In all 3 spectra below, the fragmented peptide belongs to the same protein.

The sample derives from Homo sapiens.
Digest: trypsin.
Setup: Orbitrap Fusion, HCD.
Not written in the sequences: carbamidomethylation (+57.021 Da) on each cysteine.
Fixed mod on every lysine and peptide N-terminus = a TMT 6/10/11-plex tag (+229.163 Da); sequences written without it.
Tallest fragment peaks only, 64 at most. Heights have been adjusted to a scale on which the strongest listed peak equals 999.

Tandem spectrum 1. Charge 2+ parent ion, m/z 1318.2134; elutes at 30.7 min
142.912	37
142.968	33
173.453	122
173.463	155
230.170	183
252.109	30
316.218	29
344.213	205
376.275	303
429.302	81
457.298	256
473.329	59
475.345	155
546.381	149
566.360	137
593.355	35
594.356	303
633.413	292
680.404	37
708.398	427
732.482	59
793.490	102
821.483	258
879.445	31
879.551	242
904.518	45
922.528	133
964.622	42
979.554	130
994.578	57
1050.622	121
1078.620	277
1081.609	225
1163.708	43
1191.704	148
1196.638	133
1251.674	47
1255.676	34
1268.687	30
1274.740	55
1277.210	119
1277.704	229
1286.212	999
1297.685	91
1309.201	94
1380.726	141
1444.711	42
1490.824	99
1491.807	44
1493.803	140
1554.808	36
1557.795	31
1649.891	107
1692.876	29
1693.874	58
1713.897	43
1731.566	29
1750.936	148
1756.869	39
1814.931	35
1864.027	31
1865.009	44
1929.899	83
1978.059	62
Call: NLHNITGVLM(ox)TDSDFVSAVK
Confidence: high
Could also be: nothing close
Matched peaks: 376.275 y1 | 475.345 y2 | 546.381 y3 | 633.413 y4 | 732.482 y5 | 879.551 y6 | 994.578 y7 | 1081.609 y8 | 1196.638 y9 | 1297.685 y10 | 1444.711 y11 | 1557.795 y12 | 1713.897 y14 | 1814.931 y15 | 344.213 b1 | 457.298 b2 | 594.356 b3 | 708.398 b4 | 821.483 b5 | 922.528 b6 | 979.554 b7 | 1078.620 b8 | 1191.704 b9 | 1554.808 b12 | 1756.869 b14 | 1380.726 y11-CH4SO | 1493.803 y12-CH4SO | 1649.891 y14-CH4SO | 1750.936 y15-CH4SO | 1864.027 y16-CH4SO | 1978.059 y17-CH4SO | 904.518 b6-H2O | 1274.740 b10-CH4SO | 1490.824 b12-CH4SO | 1692.876 b14-CH4SO | 316.218 a1 | 429.302 a2 | 566.360 a3 | 680.404 a4 | 793.490 a5 | 1050.622 a8 | 1163.708 a9 | 1286.212 precursor-CH4SO 2+ | 1309.201 precursor-H2O 2+ | 252.109 int HN | 230.170 cleaved tag | 1693.874 b14-CH4SO isotope

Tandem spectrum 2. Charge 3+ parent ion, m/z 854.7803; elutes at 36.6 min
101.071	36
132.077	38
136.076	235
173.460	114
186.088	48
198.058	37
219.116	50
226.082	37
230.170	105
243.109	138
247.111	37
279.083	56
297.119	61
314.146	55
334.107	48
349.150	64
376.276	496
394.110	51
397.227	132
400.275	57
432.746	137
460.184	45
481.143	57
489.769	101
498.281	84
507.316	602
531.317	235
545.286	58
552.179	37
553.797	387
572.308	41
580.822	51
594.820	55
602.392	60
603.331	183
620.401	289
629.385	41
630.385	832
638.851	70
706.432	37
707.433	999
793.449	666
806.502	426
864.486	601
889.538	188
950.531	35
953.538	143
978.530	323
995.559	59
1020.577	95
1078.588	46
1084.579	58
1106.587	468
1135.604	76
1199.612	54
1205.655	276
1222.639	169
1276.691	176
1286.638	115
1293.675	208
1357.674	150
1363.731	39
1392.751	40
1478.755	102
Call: GLMVYANQVASDMM(ox)VSLMK
Confidence: fairly high
Could also be: nothing close
Matched peaks: 376.276 y1 | 507.316 y2 | 620.401 y3 | 707.433 y4 | 806.502 y5 | 953.538 y6 | 1084.579 y7 | 1199.612 y8 | 1286.638 y9 | 1357.674 y10 | 400.275 b2 | 531.317 b3 | 630.385 b4 | 793.449 b5 | 864.486 b6 | 978.530 b7 | 1106.587 b8 | 1205.655 b9 | 1276.691 b10 | 1363.731 b11 | 1478.755 b12 | 602.392 y3-H2O | 889.538 y6-CH4SO | 1020.577 y7-CH4SO | 1135.604 y8-CH4SO | 1222.639 y9-CH4SO | 1293.675 y10-CH4SO | 1392.751 y11-CH4SO | 950.531 a7 | 1078.588 a8 | 186.088 int AN | 219.116 int M(ox)V-CO | 243.109 int NQ | 247.111 int M(ox)V | 279.083 int MM(ox) | 314.146 int ANQ | 334.107 int SDM | 349.150 int YAN | 394.110 int DMM(ox) | 481.143 int SDMM(ox) | 101.071 Q immonium | 136.076 Y immonium | 230.170 cleaved tag

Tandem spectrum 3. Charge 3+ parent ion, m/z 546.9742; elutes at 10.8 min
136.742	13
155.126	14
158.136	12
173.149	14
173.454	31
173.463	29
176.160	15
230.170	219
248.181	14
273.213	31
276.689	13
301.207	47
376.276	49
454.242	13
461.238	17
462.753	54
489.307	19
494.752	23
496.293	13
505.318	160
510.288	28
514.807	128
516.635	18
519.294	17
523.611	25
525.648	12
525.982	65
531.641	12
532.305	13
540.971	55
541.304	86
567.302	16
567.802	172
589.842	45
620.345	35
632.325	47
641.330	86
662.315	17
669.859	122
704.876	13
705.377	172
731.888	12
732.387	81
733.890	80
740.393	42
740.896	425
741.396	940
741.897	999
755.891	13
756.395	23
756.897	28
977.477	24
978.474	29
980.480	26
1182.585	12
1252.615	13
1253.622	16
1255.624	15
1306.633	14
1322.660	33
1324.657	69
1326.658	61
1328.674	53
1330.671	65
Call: ACSNKDEK
Confidence: high
Could also be: nothing close
Matched peaks: 376.276 y1 | 505.318 y2 | 620.345 y3 | 489.307 y4 2+ | 589.842 y6 2+ | 669.859 y7 2+ | 301.207 b1 | 461.238 b2 | 662.315 b4 | 510.288 b5 2+ | 567.802 b6 2+ | 632.325 b7 2+ | 273.213 a1 | 540.971 precursor-H2O 3+ | 541.304 precursor-NH3 3+ | 230.170 cleaved tag

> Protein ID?
A-kinase anchor protein 4 (AKAP4, Q5JQC9).

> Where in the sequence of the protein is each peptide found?
GLMVYANQVASDMMVSLMK (332-350), NLHNITGVLMTDSDFVSAVK (389-408), ACSNKDEK (522-529).

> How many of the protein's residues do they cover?
Of the 854 residues in the protein, the peptides cover 47, or 6%.